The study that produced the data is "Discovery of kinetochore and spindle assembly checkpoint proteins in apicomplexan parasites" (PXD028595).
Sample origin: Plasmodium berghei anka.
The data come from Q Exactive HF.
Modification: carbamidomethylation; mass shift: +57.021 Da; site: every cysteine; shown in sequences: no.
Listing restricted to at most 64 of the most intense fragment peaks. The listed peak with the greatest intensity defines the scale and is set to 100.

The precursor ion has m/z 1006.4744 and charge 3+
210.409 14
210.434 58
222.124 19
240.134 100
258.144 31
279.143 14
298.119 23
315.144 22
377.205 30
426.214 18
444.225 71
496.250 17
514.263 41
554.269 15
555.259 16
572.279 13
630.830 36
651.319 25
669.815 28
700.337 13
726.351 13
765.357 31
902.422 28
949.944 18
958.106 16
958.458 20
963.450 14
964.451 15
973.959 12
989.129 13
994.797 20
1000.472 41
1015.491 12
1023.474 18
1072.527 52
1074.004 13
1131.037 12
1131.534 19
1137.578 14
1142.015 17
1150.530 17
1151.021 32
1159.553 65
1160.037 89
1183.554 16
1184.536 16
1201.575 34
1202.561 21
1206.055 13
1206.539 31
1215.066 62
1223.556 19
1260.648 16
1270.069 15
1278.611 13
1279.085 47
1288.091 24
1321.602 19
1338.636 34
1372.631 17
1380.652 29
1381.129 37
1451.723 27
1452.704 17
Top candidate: EKWQQGNTFTCSVLHEGLHNHHTEK, probability 0.99
Modified residues: only the fixed ones
Molecular formula: C130H193N41O41S
Intensity explained: 73%
Bond coverage: 19 of 24
Order taken from the database: T10-V13, T23-K25
Assignments: y3 at 377.21 | y4 at 514.26 | y5 at 651.32 | y6 at 765.36 | y7 at 902.42 | y8 at 1015.49 | y9 at 1072.53 | y10 at 1201.58 | y11 at 1338.64 | y11^2+ at 669.82 | y12 at 1451.72 | y12^2+ at 726.35 | y16^2+ at 949.94 | y17^2+ at 1023.47 | y18^2+ at 1074.00 | y19^2+ at 1131.04 | y20^2+ at 1159.55 | y21^2+ at 1223.56 | y24^3+ at 963.45 | b2 at 258.14 | b3 at 444.23 | b4 at 572.28 | b5 at 700.34 | y4-H2O at 496.25 | y10-H2O at 1183.55 | y10-NH3 at 1184.54 | y11-NH3 at 1321.60 | y20-H2O^2+ at 1150.53 | y20-NH3^2+ at 1151.02 | y21-NH3^2+ at 1215.07 | y22-H2O^2+ at 1278.61 | y22-NH3^2+ at 1279.09 | b2-H2O at 240.13 | b3-H2O at 426.21 | b4-H2O at 554.27 | b4-NH3 at 555.26 | b10-H2O at 1202.56 | b16-H2O^2+ at 964.45 | p-H2O^3+ at 1000.47 | WQ internal at 315.14 | y19^2+ isotope at 1131.53 | y20^2+ isotope at 1160.04 | y12 isotope at 1452.70